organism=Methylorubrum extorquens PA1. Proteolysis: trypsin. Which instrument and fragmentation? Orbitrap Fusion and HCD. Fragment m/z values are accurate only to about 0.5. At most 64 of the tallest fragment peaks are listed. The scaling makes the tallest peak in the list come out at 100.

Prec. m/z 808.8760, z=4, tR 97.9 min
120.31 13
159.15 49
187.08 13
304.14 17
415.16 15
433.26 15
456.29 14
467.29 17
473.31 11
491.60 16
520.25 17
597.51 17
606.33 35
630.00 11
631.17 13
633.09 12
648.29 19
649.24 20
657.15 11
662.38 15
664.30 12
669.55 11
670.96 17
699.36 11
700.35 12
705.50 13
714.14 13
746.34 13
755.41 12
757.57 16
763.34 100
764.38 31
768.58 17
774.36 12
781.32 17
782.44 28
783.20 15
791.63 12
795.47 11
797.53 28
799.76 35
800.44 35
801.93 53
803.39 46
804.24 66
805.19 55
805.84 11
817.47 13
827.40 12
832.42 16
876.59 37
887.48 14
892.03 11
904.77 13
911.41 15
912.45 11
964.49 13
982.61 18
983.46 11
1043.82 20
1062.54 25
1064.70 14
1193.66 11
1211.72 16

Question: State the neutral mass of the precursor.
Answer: The expression (m/z − 1.00728) × 4 evaluates to 3231.475 Da.

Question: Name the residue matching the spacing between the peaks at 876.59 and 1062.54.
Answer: Spacing 185.95 -> tryptophan (W), residue mass 186.08.

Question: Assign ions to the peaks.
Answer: y2 +ER at 304.14, y3 +E at 433.26, y4 +S at 520.25, y5 +Q at 648.29, y6 +D at 763.34, y7 +I at 876.59, y8 +W at 1062.54, y13^2 at 817.47, b4 at 467.29, b7 +VTD at 782.44, b8 +E at 911.41, b8^2 at 456.29, b9 +A at 982.61, b11^2 +ND at 606.33, b13^2 +VS at 699.36, b15^2 +TT at 800.44, y6-NH3 at 746.34, b9-H2O at 964.49, b15-H2O^2 at 791.63, imm(W) at 159.15, y6+i at 764.38, b8+i at 912.45, b9+i at 983.46

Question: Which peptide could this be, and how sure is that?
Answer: {"ELHSVTDEANDVSTTSLLEEWIDQSEER": "99%"}